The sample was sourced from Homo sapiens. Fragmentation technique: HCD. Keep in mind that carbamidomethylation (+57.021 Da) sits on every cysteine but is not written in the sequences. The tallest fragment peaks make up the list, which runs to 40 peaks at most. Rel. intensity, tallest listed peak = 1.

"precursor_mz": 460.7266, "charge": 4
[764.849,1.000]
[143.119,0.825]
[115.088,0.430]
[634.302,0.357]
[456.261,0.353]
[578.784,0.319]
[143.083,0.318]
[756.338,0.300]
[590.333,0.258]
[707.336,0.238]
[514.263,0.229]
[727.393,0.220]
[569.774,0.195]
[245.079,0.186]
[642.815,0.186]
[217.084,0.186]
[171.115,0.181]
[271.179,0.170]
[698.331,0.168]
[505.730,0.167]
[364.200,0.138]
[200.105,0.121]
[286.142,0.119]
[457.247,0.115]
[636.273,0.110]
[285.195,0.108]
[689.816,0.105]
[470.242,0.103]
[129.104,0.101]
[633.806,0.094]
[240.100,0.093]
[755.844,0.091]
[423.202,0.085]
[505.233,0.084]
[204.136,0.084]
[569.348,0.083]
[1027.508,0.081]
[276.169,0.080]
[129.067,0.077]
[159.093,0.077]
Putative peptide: KKAAGIDEQENWHEGK
Posterior probability: 90%
Elemental formula: C79H122N24O27
Calculated mass: 1838.8911 Da
Error: -7.5 ppm
Intensity explained: 10%
Bond coverage: 4 of 15
Organism: Homo sapiens
Ions assigned: 129.104: b2 2+, 159.093: W immonium, 204.136: y2, 285.195: b6 2+, 470.242: y4, 505.233: y8-H2O 2+, 505.730: y8-NH3 2+, 636.273: y10 2+